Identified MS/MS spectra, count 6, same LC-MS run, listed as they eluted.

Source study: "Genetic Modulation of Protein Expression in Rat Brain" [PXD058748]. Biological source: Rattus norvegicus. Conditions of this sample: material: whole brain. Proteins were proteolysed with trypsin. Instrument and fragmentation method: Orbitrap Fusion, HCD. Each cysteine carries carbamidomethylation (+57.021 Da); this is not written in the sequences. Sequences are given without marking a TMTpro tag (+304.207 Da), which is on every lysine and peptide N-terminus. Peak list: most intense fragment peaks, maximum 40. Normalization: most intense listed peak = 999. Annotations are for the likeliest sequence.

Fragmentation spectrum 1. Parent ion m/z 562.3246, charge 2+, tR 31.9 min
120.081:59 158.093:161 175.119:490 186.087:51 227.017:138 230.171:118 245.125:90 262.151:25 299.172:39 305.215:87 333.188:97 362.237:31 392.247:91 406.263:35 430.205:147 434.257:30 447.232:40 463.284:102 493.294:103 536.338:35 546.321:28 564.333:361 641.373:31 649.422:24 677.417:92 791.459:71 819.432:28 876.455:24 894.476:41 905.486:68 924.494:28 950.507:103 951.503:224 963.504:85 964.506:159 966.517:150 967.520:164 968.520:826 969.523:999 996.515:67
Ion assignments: 175.12 y1 +R, 262.15 y2 +S, 333.19 y3 +A, 447.23 y4 +N, 392.25 b1 +S, 493.29 b2 +T, 564.33 b3 +A, 677.42 b4 +I, 791.46 b5 +N, 158.09 y1-17, 245.13 y2-17, 430.21 y4-17, 546.32 b3-18, 536.34 a3, 649.42 a4, 299.17 int AIN, 305.22 tag ion
Possible sequences:
1. STAINASR (99%)
Modifications: only the fixed ones | Share of listed intensity explained: 36% | Backbone bonds with an ion: 7 of 7 | Taxon: Rattus norvegicus | Observed mass: 1122.635 Da

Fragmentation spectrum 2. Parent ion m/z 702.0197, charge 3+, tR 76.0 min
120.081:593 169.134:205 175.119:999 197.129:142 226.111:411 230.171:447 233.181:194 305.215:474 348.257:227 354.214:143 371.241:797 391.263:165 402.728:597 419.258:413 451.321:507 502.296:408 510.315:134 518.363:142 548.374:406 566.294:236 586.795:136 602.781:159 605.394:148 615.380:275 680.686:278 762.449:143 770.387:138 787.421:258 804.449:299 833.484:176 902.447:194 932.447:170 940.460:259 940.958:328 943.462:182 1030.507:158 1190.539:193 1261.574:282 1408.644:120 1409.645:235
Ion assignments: 175.12 y1 +R, 371.24 y3 +PV, 804.45 y6 +NYR, 402.73 y6^2+, 419.26 b1 +N, 566.29 b2 +M[Oxidation], 354.21 y3-17, 510.32 y4-17, 787.42 y6-17, 902.45 y7-17, 1030.51 y8-17, 1190.54 y9-17, 1261.57 y10-17, 1408.64 y11-17, 502.30 b2-64, 615.38 b3-64, 762.45 b4-64, 833.48 b5-64, 391.26 a1, 680.69 parent-64^3+, 169.13 int PV-28, 197.13 int PV, 120.08 immonium F, 305.22 tag ion
Possible sequences:
1. NM[Oxidation]IFACQDNYRPVR (90%)
Modifications: oxidation on M2 | Share of listed intensity explained: 65% | Backbone bonds with an ion: 5 of 13 | Taxon: Rattus norvegicus | Observed mass: 2103.037 Da

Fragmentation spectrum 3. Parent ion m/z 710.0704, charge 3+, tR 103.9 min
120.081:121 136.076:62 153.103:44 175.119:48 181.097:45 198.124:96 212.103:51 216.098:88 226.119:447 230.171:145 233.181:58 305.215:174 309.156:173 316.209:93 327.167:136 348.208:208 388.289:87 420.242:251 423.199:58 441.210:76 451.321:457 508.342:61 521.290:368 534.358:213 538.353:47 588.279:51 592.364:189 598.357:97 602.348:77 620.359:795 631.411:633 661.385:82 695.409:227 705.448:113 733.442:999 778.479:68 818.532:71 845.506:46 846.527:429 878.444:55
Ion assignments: 451.32 y1 +K, 598.36 y2 +M[Oxidation], 695.41 y3 +P, 348.21 y3^2+, 420.24 b1 +D, 521.29 b2 +T, 620.36 b3 +V, 733.44 b4 +L, 846.53 b5 +L, 534.36 y2-64, 631.41 y3-64, 316.21 y3-64^2+, 778.48 y4-64, 602.35 b3-18, 592.36 a3, 705.45 a4, 818.53 a5, 198.12 int PQ-28, 216.10 int TN, 226.12 int PQ, 309.16 int PQT-18, 327.17 int PQT, 441.21 int PQTN, 588.28 int PQTNF, 120.08 immonium F, 305.22 tag ion
Possible sequences:
1. DTVLLPQTNFPM[Oxidation]K (99%)
Modifications: oxidation on M12 | Share of listed intensity explained: 88% | Backbone bonds with an ion: 8 of 12 | Observed mass: 2127.189 Da

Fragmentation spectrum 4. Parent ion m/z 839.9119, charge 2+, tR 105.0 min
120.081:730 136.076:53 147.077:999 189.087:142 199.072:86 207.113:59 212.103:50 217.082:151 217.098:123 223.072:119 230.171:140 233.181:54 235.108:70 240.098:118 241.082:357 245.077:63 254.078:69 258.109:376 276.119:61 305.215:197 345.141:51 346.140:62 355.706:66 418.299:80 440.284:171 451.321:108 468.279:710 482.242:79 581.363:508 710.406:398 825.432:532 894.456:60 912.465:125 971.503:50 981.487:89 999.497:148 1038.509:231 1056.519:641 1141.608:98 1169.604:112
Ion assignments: 147.08 y1 +Q, 276.12 y2 +E, 468.28 b1 +Y, 581.36 b2 +L, 710.41 b3 +E, 825.43 b4 +D, 912.47 b5 +S, 999.50 b6 +S, 1056.52 b7 +G, 1169.60 b8 +L, 258.11 y2-18, 345.14 y3-18, 894.46 b5-18, 981.49 b6-18, 1038.51 b7-18, 440.28 a1, 971.50 a6, 1141.61 a8, 189.09 int SE-28, 199.07 int SE-18, 207.11 int FS-28, 217.08 int SE, 217.10 int FS-18, 235.11 int FS, 245.08 int ED, 120.08 immonium F, 136.08 immonium Y, 305.22 tag ion
Possible sequences:
1. YLEDSSGLFSEQ (99%)
Modifications: only the fixed ones | Share of listed intensity explained: 84% | Backbone bonds with an ion: 10 of 11 | Observed mass: 1677.809 Da

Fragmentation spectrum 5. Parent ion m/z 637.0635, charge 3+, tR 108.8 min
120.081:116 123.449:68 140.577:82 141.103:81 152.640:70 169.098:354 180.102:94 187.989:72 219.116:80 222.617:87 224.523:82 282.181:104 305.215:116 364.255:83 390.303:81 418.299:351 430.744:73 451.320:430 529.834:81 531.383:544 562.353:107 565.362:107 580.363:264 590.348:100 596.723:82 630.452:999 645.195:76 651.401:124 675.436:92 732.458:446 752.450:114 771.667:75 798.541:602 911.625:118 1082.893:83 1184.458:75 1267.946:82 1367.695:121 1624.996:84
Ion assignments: 451.32 y1 +K, 580.36 y2 +E, 651.40 y3 +A, 752.45 y4 +T, 418.30 b1 +I, 531.38 b2 +L, 630.45 b3 +V, 798.54 b5 +PA, 911.63 b6 +L, 562.35 y2-18, 390.30 a1, 141.10 int PA-28, 169.10 int PA, 282.18 int PAL, 305.22 tag ion
Possible sequences:
1. ILVPALM[Oxidation]VTAEK (99%)
Modifications: oxidation on M7 | Share of listed intensity explained: 65% | Backbone bonds with an ion: 9 of 11 | Taxon: Rattus norvegicus | Observed mass: 1908.169 Da

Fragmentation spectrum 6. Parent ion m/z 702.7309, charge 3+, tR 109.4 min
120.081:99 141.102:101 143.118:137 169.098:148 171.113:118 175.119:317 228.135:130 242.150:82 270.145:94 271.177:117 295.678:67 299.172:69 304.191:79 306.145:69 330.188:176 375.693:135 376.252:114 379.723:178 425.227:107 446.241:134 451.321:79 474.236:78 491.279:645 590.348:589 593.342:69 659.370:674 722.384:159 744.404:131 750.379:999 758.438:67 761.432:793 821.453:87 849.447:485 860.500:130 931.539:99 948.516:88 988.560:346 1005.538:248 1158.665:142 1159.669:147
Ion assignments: 175.12 y1 +R, 593.34 y5, 761.43 y7 +PA, 860.50 y8 +V, 931.54 y9 +A, 988.56 y10 +G, 1158.67 y12 +GI, 376.25 b1 +A, 491.28 b2 +D, 590.35 b3 +V, 750.38 b4 +C, 849.45 b5 +V, 948.52 b6 +V, 1005.54 b7 +G, 271.18 y2-17, 744.40 y7-17, 722.38 a4, 821.45 a5, 141.10 int PA-28, 143.12 int GI-28, 169.10 int PA, 171.11 int GI, 228.14 int GIG, 242.15 int IGA, 270.15 int PAT, 299.17 int GIGA, 306.15 int TGF, 474.24 int PATGF, 120.08 immonium F, 1159.67 y12 iso1
Possible sequences:
1. ADVCVVGIGAVPATGFLR (99%)
Modifications: only the fixed ones | Share of listed intensity explained: 80% | Backbone bonds with an ion: 13 of 17 | Taxon: Rattus norvegicus | Observed mass: 2105.171 Da